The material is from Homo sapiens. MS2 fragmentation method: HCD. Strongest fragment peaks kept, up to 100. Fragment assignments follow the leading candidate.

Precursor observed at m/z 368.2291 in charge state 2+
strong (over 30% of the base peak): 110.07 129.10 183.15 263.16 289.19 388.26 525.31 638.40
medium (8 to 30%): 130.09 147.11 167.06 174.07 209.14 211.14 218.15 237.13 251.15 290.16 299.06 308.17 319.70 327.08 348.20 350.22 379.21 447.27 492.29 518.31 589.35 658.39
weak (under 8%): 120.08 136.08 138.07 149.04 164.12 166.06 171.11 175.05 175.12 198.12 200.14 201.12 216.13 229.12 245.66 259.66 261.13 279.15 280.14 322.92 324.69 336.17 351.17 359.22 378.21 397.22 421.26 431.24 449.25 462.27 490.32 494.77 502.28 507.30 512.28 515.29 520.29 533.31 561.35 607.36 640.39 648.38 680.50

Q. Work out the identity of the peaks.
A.
| m/z | ion |
|---|---|
| 147.11 | y(1) +K |
| 218.15 | y(2) +A |
| 289.19 | y(3) +A |
| 388.26 | y(4) +V |
| 525.31 | y(5) +H |
| 263.16 | y(5)++ |
| 638.40 | y(6) +L |
| 319.70 | y(6)++ |
| 211.14 | b(2) +PL |
| 348.20 | b(3) +H |
| 447.27 | b(4) +V |
| 518.31 | b(5) +A |
| 259.66 | b(5)++ |
| 589.35 | b(6) +A |
| 129.10 | y(1)-H2O |
| 130.09 | y(1)-NH3 |
| 200.14 | y(2)-H2O |
| 201.12 | y(2)-NH3 |
| 183.15 | a(2) |
| 490.32 | a(5) |
| 561.35 | a(6) |
| 359.22 | p-H2O++ |
| 171.11 | int(VA) |
| 209.14 | int(HV-CO) |
| 237.13 | int(HV) |
| 251.15 | int(LH) |
| 308.17 | int(HVA) |
| 350.22 | int(LHV) |
| 379.21 | int(HVAA) |
| 421.26 | int(LHVA) |
| 110.07 | immonium H |

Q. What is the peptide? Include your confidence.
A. PLHVAAK, probability 0.99

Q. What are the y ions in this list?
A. y1, y2, y3, y4, y5 and y6.

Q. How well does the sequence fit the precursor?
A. A theoretical m/z of 368.2292 puts the error at -0.4 ppm.

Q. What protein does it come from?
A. ARF GTPase-activating protein GIT1 (GIT1, Q9Y2X7), residues 170 to 176 (not unique: other genes encoding it, 3).

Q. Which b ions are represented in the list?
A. b2, b3, b4, b5 and b6.